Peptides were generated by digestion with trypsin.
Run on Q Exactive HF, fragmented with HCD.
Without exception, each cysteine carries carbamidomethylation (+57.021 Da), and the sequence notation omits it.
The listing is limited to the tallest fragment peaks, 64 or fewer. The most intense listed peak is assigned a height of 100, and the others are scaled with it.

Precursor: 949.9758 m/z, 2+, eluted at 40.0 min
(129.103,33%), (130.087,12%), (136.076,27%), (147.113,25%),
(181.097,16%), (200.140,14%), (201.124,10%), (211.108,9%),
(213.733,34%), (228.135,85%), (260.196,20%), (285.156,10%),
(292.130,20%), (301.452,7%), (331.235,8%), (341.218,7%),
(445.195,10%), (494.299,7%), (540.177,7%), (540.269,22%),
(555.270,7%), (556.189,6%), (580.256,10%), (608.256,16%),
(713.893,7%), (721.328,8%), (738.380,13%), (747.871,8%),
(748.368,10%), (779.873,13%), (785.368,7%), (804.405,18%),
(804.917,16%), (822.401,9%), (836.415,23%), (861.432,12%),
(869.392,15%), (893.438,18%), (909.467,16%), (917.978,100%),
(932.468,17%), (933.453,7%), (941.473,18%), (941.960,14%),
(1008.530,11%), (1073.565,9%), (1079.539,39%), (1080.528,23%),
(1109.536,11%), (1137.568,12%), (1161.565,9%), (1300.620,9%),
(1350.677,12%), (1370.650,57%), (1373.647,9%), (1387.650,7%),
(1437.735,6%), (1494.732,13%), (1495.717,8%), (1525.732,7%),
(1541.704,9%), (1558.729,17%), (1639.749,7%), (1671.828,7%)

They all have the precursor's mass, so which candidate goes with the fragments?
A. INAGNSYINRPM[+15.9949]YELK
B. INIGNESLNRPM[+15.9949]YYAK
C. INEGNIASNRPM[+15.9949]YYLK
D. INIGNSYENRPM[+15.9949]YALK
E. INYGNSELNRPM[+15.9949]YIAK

Option D.

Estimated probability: 0.99
Assignments: 147.113 [y1] | 260.196 [y2] | 331.235 [y3] | 494.299 [y4] | 738.380 [y6] | 1008.530 [y8] | 1137.568 [y9] | 1300.620 [y10] | 1387.650 [y11] | 1558.729 [y13] | 779.873 [y13++] | 1671.828 [y14] | 836.415 [y14++] | 893.438 [y15++] | 228.135 [b2] | 341.218 [b3] | 1161.565 [b10] | 1639.749 [b14] | 129.103 [y1-H2O] | 130.087 [y1-NH3] | 1370.650 [y11-NH3] | 1494.732 [y13-CH4SO] | 1541.704 [y13-NH3] | 747.871 [y13-CH4SO++] | 861.432 [y15-CH4SO++] | 211.108 [b2-NH3] | 200.140 [a2] | 917.978 [prec-CH4SO++] | 941.473 [prec-NH3++] | 285.156 [internal NIG] | 136.076 [Y immonium] | 748.368 [y13-CH4SO++ isotope]